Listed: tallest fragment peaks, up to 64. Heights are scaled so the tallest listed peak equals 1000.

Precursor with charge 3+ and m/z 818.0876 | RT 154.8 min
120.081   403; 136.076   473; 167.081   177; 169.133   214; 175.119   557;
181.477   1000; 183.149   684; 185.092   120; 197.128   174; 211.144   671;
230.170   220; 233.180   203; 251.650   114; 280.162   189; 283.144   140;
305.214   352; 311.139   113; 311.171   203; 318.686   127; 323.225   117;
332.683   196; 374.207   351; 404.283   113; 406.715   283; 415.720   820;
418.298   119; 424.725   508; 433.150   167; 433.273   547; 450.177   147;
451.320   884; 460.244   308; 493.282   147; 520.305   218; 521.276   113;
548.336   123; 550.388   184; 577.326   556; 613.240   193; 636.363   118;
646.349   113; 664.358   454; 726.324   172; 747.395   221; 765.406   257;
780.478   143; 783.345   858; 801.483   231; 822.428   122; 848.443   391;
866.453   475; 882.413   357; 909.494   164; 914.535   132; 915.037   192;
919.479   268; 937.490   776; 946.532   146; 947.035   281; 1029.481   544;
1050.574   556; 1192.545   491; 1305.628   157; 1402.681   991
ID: (tmtpro)-QSGSTTALPLYFVGLYC(cam)DR (very strong)
Formula: C104[13C]7H171N25[15N]2O33S; Calculated monoisotopic mass: 2451.2429 Da; Precursor error: -0.8 ppm; Share of listed intensity explained: 63%; Bonds covered: 17 of 18; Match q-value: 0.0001; Protein: Large ribosomal subunit protein mL44 (Mrpl44, Q9CY73); Protein positions: 260-278; Measured neutral mass: 2451.241 Da
Assigned peaks:
120.081   403 imm F; 136.076   473 imm Y; 167.081   177 ?; 169.133   214 ?; 175.119   557 y1;
181.477   1000 ?; 183.149   684 int. LP-CO; 185.092   120 ?; 197.128   174 ?; 211.144   671 int. LP;
230.170   220 ?; 233.180   203 ?; 251.650   114 ?; 280.162   189 ?; 283.144   140 int. YF-CO;
305.214   352 tag ion; 311.139   113 int. YF; 311.171   203 ?; 318.686   127 ?; 323.225   117 ?;
332.683   196 ?; 374.207   351 int. PLY; 404.283   113 ?; 406.715   283 ?; 415.720   820 ?;
418.298   119 ?; 424.725   508 ?; 433.150   167 y3-NH3; 433.273   547 b1; 450.177   147 y3;
451.320   884 ?; 460.244   308 ?; 493.282   147 ?; 520.305   218 b2; 521.276   113 int. PLYF;
548.336   123 ?; 550.388   184 ?; 577.326   556 b3; 613.240   193 y4; 636.363   118 a4;
646.349   113 b4-H2O; 664.358   454 b4; 726.324   172 y5; 747.395   221 b5-H2O; 765.406   257 b5;
780.478   143 ?; 783.345   858 y6; 801.483   231 ?; 822.428   122 ?; 848.443   391 b6-H2O;
866.453   475 b6; 882.413   357 y7; 909.494   164 a7; 914.535   132 ?; 915.037   192 ?;
919.479   268 b7-H2O; 937.490   776 b7; 946.532   146 ?; 947.035   281 ?; 1029.481   544 y8;
1050.574   556 b8; 1192.545   491 y9; 1305.628   157 y10; 1402.681   991 y11

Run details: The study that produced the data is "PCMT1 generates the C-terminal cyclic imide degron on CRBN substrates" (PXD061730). Species listed for the study: Homo sapiens and Mus musculus. Experimental condition: run type: fraction series; material: hippocampus; tmt channels: wild type and Crbn knockout mice (4 each); fraction: 7. The sample was digested using trypsin. Acquired on Orbitrap Eclipse with HCD.